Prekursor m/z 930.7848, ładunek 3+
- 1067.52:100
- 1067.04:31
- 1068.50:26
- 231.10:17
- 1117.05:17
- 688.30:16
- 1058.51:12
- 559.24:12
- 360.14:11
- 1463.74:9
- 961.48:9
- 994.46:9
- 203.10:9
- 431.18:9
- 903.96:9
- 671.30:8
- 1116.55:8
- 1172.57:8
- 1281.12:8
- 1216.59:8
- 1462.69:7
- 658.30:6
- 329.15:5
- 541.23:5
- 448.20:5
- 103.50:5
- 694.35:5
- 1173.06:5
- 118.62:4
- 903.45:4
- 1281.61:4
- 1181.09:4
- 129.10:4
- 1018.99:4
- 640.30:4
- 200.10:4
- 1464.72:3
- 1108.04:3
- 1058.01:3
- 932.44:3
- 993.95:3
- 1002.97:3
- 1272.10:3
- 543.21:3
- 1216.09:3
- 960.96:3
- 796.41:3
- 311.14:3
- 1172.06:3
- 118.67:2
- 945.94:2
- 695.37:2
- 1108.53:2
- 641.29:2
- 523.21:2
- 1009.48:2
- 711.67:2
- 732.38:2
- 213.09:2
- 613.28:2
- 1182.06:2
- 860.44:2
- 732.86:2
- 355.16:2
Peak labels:
- 694.35: y5
- 1009.48: y8 +SLD
- 1462.69: y12
- 903.45: y16²⁺
- 960.96: y17²⁺ +D
- 1116.55: y20²⁺ +VPD
- 1216.09: y22²⁺ +AQ
- 231.10: b2 +TE
- 360.14: b3 +E
- 431.18: b4 +A
- 559.24: b5 +Q
- 658.30: b6 +V
- 129.10: y1-H2O
- 1058.01: y19-H2O²⁺
- 1058.51: y19-NH3²⁺
- 1108.04: y20-NH3²⁺
- 1172.06: y21-NH3²⁺
- 1272.10: y23-NH3²⁺
- 213.09: b2-H2O
- 541.23: b5-H2O
- 640.30: b6-H2O
- 641.29: b6-NH3
- 203.10: a2
- 311.14: int(EAQ-H2O)
- 329.15: int(EAQ)
- 543.21: int(PDDSGA)
- 1117.05: y20²⁺ 13C
- 1216.59: y22²⁺ 13C
Candidates, best first:
#1 TEEAQVPDDSGAKPENLSLDREFDK (90%)
Precursor error: +12.0 ppm
Protein: ATP-dependent zinc metalloprotease FtsH (ftsH, A0A8S0W6J9)
Residues: 625-649
Species: Acididesulfobacillus acetoxydans
Neutral mass: 2789.333 Da

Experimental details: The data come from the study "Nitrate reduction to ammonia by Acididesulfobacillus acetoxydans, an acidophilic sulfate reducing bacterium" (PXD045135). Sample source (organism): Acididesulfobacillus acetoxydans. The protein sample was treated with trypsin for digestion. Mass spectrometer: Orbitrap Exploris 480. Fragmentation method: HCD.